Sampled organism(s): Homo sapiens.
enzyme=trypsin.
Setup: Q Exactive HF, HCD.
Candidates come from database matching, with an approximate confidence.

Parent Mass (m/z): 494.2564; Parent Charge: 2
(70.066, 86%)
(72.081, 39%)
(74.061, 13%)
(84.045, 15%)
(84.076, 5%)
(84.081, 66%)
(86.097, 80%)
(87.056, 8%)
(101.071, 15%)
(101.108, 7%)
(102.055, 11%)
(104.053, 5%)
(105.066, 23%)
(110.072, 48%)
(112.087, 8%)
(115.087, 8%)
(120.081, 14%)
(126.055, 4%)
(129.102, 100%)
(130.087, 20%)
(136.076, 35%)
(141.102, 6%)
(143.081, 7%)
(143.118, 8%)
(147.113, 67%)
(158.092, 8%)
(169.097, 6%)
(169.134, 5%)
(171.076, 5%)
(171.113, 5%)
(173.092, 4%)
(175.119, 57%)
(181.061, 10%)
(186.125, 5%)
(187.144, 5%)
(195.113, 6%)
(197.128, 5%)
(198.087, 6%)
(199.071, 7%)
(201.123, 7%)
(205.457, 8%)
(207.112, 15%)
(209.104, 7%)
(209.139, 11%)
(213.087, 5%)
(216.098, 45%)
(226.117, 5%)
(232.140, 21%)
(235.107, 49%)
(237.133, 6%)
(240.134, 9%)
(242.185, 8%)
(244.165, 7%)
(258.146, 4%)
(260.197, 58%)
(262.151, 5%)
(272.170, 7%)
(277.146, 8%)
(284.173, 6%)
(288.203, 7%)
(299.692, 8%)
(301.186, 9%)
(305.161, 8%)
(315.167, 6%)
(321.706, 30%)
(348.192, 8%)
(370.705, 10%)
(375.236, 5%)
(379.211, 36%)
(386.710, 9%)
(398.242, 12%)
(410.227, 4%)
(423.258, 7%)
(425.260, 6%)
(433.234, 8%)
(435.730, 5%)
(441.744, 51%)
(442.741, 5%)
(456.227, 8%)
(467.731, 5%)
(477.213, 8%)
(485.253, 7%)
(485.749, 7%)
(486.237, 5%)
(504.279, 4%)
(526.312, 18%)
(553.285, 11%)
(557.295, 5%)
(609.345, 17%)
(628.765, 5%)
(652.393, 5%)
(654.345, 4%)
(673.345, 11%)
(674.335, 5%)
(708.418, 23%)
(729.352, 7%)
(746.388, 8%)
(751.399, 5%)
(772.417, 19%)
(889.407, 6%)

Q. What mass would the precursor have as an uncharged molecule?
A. 986.498 Da = 2 × (m/z − 1.00728).

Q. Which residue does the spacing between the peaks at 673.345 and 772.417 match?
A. A difference of 99.072 is observed; it matches valine (V), residue mass 99.068.

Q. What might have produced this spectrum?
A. SQVM[Oxidation]THLR
Assignment confidence: almost certain

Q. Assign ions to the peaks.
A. imm L/I 86.097, y1 175.119, imm H 110.072, b2 216.098, imm V 72.081, y6-64 708.418, y6 772.417, y4 526.312, y5-64 609.345, imm Q-17 84.045, imm Q 101.071, imm T 74.061, y5 673.345, y6^2 386.710, imm R-17 112.087, y1-17 158.092, precursor-17^2 485.749, y2 288.203, precursor-18^2 485.253, b2-17 199.071, b3 315.167, y3 425.260, b2-18 198.087, imm M 104.053